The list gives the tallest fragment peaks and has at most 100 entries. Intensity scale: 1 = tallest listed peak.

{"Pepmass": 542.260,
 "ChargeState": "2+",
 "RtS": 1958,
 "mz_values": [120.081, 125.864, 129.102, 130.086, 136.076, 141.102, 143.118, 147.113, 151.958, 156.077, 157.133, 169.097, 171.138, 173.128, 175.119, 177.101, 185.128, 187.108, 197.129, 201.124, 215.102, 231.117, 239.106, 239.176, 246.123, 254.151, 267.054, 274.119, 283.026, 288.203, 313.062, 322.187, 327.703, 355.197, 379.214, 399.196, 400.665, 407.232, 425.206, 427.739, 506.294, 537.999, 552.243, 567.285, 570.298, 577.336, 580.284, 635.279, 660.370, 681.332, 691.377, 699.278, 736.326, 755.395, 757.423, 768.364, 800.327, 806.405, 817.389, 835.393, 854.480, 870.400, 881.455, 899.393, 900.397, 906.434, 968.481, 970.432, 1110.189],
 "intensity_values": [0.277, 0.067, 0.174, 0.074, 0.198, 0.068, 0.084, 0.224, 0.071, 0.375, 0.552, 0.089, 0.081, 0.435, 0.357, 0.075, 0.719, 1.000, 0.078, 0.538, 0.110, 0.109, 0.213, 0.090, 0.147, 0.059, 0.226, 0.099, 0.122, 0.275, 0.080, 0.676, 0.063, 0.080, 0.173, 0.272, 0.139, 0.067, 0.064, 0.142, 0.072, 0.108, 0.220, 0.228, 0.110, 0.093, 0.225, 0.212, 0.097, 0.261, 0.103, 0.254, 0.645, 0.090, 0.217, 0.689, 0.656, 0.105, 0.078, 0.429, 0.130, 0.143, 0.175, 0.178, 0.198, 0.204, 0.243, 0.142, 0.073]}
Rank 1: LAVTM[Oxidation]DDFR [99%]
Modifications: oxidation on M5
Monoisotopic mass: 1082.5066 Da
Explained intensity: 39%
Backbone bonds with an ion: 7 of 8
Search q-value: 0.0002
Protein's organism: Homo sapiens
Peptide ends: one end was not made by the enzyme
Order taken from the database: none
Fragment annotation: {"120.081": "F immonium", "157.133": "a2", "175.119": "y1", "185.128": "b2", "322.187": "y2", "400.665": "y6^2", "552.243": "y4", "635.279": "y5-CH4SO", "699.278": "y5", "736.326": "y6-CH4SO", "800.327": "y6", "835.393": "y7-CH4SO", "899.393": "y7", "900.397": "y7+i", "906.434": "y8-CH4SO", "970.432": "y8"}

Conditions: The sample material stems from Homo sapiens. The digest was prepared with trypsin. Peptides were fragmented with HCD and the spectra were recorded on Q Exactive HF.